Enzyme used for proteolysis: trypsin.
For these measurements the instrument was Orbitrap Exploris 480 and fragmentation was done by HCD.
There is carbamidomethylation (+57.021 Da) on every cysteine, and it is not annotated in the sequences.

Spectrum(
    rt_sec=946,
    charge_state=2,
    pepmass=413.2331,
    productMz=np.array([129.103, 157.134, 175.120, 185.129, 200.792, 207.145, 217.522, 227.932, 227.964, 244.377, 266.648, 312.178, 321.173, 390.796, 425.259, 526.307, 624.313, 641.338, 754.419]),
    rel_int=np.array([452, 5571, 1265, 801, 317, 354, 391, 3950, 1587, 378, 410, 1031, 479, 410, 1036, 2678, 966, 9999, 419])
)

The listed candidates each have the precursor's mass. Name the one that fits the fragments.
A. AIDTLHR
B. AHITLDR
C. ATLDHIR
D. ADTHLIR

Chosen: A (AIDTLHR). b and y ions that find a matching peak: 8 for A, 2 for B, 3 for C and 2 for D.

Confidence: 99%
Assigned peaks:
175.120: y1
312.178: y2
425.259: y3
526.307: y4
641.338: y5
321.173: y5^2+
754.419: y6
185.129: b2
624.313: y5-NH3
157.134: a2